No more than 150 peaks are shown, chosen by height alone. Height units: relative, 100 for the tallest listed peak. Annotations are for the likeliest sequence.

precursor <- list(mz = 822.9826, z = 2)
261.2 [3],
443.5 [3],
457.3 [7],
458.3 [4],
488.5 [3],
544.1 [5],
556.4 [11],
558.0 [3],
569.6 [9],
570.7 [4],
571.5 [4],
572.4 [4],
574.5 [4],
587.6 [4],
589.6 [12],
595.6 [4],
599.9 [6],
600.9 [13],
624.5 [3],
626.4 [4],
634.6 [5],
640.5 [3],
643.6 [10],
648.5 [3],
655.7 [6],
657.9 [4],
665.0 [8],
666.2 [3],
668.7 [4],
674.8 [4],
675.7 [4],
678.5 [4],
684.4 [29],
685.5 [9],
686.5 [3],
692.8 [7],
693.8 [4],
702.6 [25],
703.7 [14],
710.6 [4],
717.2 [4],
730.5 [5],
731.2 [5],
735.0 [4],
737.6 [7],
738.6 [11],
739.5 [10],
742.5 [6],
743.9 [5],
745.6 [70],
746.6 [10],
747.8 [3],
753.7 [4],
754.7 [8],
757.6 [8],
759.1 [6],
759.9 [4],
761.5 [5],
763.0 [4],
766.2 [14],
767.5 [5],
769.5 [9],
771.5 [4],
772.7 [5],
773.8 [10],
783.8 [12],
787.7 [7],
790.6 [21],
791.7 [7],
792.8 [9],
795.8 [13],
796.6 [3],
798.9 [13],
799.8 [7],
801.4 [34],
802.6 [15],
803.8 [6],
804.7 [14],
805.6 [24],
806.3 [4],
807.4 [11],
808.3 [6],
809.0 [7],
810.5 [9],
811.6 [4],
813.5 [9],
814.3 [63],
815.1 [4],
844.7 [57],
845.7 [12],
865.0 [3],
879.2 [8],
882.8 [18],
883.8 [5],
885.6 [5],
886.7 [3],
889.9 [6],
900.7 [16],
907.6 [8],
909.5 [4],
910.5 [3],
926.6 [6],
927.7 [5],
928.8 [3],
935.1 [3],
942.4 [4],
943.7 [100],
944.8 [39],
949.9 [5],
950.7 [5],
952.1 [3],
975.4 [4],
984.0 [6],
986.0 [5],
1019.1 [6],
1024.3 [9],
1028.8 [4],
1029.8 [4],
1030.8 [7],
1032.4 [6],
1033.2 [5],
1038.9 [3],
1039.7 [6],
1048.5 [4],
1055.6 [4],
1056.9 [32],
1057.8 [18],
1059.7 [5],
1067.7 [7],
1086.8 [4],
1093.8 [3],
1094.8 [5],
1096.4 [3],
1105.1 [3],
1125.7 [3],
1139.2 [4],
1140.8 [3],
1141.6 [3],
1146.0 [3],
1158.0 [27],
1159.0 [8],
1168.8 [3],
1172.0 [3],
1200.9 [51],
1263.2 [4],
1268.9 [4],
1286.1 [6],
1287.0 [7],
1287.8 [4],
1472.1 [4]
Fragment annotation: 488.5 is b4 | 572.4 is b5-NH3 | 589.6 is b5 | 643.6 is y12²⁺ | 648.5 is y6 | 702.6 is b6 | 703.7 is b6+i | 745.6 is y7 | 746.6 is y7+i | 783.8 is b7-H2O | 801.4 is b7 | 802.6 is b7+i | 814.3 is prec-H2O²⁺ | 844.7 is y8 | 845.7 is y8+i | 882.8 is b8-H2O | 900.7 is b8 | 943.7 is y9 | 944.8 is y9+i | 1038.9 is y10-H2O | 1056.9 is y10 | 1057.8 is y10+i | 1158.0 is y11 | 1159.0 is y11+i | 1268.9 is y12-NH3
Candidates: {"FLVQTIVVPAETTVK": "99%"}
Mods: none | Calculated mass: 1643.9498 Da | Mass error: +0.5 ppm | Share of listed intensity explained: 43% | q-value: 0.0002 | Precursor neutral mass: 1643.951 Da | Order not fixed by the main ion series: F1-V3, A10-K15

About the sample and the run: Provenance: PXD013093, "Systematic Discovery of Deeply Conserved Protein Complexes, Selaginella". Sample species: Selaginella moellendorffii. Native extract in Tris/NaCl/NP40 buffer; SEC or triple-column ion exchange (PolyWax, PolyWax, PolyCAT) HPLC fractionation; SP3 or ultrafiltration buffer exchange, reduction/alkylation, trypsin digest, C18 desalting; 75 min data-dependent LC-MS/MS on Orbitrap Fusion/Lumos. Sample details: run type: fraction series; material: green tissue; extract: native protein extract, size exclusion chromatography; fraction: SEC fraction 03. Cleaved with trypsin. Source instrument: Orbitrap Fusion Lumos. Fragment m/z values are accurate only to about 0.5.